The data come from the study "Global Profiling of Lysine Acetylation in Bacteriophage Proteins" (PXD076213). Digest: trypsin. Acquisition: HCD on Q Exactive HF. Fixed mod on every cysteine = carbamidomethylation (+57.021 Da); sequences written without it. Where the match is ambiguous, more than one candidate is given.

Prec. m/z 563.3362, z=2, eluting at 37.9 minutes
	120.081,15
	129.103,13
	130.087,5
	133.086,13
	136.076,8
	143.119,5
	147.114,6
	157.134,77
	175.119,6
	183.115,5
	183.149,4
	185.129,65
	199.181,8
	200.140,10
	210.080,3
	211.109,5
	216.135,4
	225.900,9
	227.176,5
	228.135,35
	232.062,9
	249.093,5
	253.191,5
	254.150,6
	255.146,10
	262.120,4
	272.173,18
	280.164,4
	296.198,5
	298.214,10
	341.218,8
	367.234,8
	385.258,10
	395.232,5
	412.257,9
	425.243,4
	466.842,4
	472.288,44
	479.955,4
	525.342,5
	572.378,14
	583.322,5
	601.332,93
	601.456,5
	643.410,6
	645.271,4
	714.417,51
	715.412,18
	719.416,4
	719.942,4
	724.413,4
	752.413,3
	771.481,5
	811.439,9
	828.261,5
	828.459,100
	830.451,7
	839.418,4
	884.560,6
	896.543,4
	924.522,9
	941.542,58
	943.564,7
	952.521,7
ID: ALLNIESLPR - near certain
Chemical formula: C50H88N14O15 | Calculated mass: 1124.6554 Da | Error: +2.2 ppm | Measured neutral mass: 1124.658 Da
Assigned peaks: 175.119 y(1), 272.173 y(2), 385.258 y(3), 472.288 y(4), 601.332 y(5), 714.417 y(6), 828.459 y(7), 941.542 y(8), 185.129 b(2), 298.214 b(3), 412.257 b(4), 525.342 b(5), 255.146 y(2)-NH3, 583.322 y(5)-H2O, 811.439 y(7)-NH3, 924.522 y(8)-NH3, 395.232 b(4)-NH3, 157.134 a(2), 199.181 int(LL-CO), 200.140 int(LN-CO), 227.176 int(LL), 228.135 int(LN), 341.218 int(LLN)